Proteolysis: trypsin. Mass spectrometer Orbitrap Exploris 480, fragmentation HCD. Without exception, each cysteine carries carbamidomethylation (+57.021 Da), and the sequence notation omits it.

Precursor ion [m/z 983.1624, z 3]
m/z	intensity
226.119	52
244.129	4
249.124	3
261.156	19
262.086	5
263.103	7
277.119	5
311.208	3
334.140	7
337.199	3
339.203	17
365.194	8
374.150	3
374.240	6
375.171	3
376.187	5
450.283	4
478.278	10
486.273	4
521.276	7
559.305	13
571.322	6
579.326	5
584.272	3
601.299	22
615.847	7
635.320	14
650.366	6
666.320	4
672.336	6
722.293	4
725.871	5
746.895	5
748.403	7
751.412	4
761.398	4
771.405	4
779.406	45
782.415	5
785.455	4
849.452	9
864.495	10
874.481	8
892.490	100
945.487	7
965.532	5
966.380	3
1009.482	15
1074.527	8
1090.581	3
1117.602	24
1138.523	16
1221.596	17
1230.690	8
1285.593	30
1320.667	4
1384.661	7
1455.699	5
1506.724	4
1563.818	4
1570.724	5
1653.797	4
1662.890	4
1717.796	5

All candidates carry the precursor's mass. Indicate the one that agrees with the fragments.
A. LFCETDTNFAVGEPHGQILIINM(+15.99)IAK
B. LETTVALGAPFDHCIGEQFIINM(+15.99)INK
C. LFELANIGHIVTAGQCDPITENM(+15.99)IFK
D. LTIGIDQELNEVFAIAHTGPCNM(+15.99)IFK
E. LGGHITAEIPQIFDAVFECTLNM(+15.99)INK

LGGHITAEIPQIFDAVFECTLNM(+15.99)INK, listed as E.

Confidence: 0.99
Marked peaks:
226.119 → internal-PQ
244.129 → y2-NH3
249.124 → internal-FE-CO
261.156 → y2
262.086 → internal-CT
263.103 → internal-FD
277.119 → internal-FE
334.140 → internal-FDA
337.199 → a4
339.203 → internal-IPQ
365.194 → b4
374.240 → y3
375.171 → internal-CTL
376.187 → internal-IFD
450.283 → a5
478.278 → b5
486.273 → b10-H2O²⁺
521.276 → y4
559.305 → b11²⁺
571.322 → y5-CH4SO
579.326 → b6
601.299 → internal-PQIFD
615.847 → b12²⁺
635.320 → y5
650.366 → b7
672.336 → internal-PQIFDA
746.895 → b14²⁺
748.403 → y6
751.412 → a8
761.398 → b8-H2O
779.406 → b8
782.415 → b15²⁺
785.455 → y7-CH4SO
849.452 → y7
864.495 → a9
874.481 → b9-H2O
892.490 → b9
945.487 → y8-CH4SO
1009.482 → y8
1074.527 → y9-CH4SO
1117.602 → b11
1138.523 → y9
1221.596 → y10-CH4SO
1230.690 → b12
1285.593 → y10
1320.667 → y11-CH4SO
1384.661 → y11
1455.699 → y12
1506.724 → y13-CH4SO
1563.818 → b15
1570.724 → y13
1653.797 → y14-CH4SO
1662.890 → b16
1717.796 → y14